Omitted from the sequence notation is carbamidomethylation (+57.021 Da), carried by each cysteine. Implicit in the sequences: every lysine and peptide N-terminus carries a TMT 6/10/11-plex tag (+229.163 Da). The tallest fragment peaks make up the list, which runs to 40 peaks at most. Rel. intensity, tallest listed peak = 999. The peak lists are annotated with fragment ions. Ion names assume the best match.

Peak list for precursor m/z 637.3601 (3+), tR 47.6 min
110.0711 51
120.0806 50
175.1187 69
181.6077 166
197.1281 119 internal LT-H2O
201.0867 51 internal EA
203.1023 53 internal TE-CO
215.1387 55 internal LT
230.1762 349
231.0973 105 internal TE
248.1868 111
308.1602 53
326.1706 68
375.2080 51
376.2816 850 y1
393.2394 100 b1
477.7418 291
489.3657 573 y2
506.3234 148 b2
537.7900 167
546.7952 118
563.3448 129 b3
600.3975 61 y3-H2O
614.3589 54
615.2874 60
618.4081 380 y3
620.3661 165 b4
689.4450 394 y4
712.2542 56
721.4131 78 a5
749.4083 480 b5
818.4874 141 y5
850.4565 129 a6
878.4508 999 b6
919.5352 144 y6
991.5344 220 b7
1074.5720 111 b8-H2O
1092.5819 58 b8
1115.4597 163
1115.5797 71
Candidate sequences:
#1 YLGGEELTEAEIK, probability 99%
Modifications: only the fixed ones
Formula: C80[13C]8H142N16[15N]2O28
Monoisotopic mass: 1909.0450 Da
Error: +7.0 ppm
Matched intensity: 74%
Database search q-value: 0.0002
Protein match: Elongation factor G (fusA, P0A6N0)
Position in protein: 237-249
Protein's organism: Escherichia coli
Stretches of unproven order: none

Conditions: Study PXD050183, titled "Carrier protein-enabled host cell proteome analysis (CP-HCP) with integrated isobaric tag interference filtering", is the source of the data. The sample was sourced from Escherichia coli. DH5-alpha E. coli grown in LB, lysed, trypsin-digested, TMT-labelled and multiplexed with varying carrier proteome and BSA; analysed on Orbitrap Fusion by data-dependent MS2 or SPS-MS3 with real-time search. Conditions of this sample: strain: DH5-alpha; material: cell lysate digest; medium: LB broth. Proteins were digested with trypsin. Which instrument and fragmentation? Orbitrap Fusion and HCD.